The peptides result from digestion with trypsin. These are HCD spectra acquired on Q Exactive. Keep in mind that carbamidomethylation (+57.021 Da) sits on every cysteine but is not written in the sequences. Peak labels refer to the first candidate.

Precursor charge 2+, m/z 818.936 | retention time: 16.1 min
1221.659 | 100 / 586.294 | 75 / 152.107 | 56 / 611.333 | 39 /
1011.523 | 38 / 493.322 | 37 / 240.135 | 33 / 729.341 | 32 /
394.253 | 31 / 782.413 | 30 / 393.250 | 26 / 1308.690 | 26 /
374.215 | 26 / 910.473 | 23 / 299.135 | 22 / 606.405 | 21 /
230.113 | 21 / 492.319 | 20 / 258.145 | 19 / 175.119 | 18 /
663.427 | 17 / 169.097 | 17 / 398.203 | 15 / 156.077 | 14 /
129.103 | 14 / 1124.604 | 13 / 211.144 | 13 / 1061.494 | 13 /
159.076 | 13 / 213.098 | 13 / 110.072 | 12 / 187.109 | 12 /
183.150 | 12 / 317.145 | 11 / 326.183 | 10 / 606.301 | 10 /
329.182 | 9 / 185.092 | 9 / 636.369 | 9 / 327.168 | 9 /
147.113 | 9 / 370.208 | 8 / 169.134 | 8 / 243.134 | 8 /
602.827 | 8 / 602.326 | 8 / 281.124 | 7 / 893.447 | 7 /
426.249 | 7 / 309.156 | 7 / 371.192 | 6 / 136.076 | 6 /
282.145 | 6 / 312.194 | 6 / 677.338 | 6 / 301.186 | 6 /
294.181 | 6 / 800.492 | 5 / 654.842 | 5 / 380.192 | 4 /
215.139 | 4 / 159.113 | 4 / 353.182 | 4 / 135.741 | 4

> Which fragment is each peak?
159.076: SA internal, 159.113: a2, 169.097: b2-H2O, 175.119: y1, 183.150: PL-CO internal, 185.092: SP internal, 187.109: b2, 211.144: PL internal, 215.139: LT internal, 230.113: TQ internal, 240.135: b3-H2O, 258.145: b3, 294.181: K[+68.0262]P internal, 301.186: a4, 312.194: PLT internal, 317.145: SAAS internal, 327.168: AASP internal, 329.182: b4, 374.215: y3, 398.203: b5-H2O, 586.294: y5, 602.326: y10-H2O++, 602.827: y10-H2O++ iso1, 611.333: y10++, 636.369: PLTQK[+68.0262] internal, 782.413: y6, 893.447: y7-NH3, 910.473: y7, 1011.523: y8, 1124.604: y9, 1221.659: y10, 1308.690: y11

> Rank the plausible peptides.
VSAASPLTQK[+68.0262]PDQAR 0.99

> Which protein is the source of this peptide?
Probable transporter YedE (yedE, P31064), residues 180 to 194.

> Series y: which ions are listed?
y1, y3, y5, y6, y7, y8, y9, y10 and y11.

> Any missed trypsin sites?
Zero.

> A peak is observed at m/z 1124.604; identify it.
It is y9 at m/z 1124.604: the last 9 residues (LTQKPDQAR), charge 1+.